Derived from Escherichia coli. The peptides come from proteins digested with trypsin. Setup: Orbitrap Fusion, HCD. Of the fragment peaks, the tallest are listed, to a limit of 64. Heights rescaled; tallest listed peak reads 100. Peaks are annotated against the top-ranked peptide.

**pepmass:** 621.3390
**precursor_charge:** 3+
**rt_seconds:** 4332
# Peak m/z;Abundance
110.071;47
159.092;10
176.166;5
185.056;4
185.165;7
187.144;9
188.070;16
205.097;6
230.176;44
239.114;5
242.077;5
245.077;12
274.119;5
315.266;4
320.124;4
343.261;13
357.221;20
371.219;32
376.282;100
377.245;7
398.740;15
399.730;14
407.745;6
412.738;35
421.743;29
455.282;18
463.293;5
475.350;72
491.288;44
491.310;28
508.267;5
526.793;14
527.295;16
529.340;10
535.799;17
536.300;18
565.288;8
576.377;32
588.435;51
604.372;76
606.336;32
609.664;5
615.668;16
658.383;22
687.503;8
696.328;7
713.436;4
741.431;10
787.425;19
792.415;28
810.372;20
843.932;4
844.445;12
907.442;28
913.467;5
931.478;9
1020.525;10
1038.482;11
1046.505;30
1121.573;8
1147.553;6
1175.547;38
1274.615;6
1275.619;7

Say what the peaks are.
376.282 [y1]; 491.310 [y2]; 606.336 [y3]; 792.415 [y4]; 907.442 [y5]; 1020.525 [y6]; 1121.573 [y7]; 377.245 [b1]; 491.288 [b2]; 604.372 [b3]; 741.431 [b4]; 371.219 [b4^2+]; 421.743 [b5^2+]; 535.799 [b7^2+]; 412.738 [b5-18^2+]; 526.793 [b7-18^2+]; 527.295 [b7-17^2+]; 463.293 [a2]; 576.377 [a3]; 713.436 [a4]; 615.668 [prec-17^3+]; 239.114 [HT internal]; 110.071 [immonium H]; 159.092 [immonium W]; 536.300 [b7^2+ M+1]

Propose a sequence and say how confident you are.
[TMT6plex]-FNIHTLDWDDK[TMT6plex]
Certainty: near certain